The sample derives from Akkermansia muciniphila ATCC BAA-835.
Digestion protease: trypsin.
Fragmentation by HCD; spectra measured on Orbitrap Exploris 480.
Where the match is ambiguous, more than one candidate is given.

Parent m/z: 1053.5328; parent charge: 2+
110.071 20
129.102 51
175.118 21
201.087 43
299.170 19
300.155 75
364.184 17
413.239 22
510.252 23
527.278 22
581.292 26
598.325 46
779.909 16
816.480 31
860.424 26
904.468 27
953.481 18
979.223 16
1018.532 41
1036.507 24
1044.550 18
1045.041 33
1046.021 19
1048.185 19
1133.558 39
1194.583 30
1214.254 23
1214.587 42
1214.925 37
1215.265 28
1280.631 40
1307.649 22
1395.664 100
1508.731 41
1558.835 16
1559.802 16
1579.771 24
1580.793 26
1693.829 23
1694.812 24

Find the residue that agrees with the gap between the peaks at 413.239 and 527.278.
That is a gap of 114.039, so it matches asparagine (N) (residue mass 114.043).

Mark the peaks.
y12 1395.664; b3 300.155; y1-H2O 129.102; b6 598.325; b2 201.087; y9 1018.532; y13 1508.731; y11 1280.631; y10 1133.558; y7 816.480; b6-NH3 581.292; y14 1579.771; y15 1693.829; b5-NH3 510.252; b4 413.239; b5 527.278; internal LNA 299.170; y17²⁺ 953.481

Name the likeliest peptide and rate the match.
AEVLNAIDFDSDLCISRPK
How sure: very strong, 99%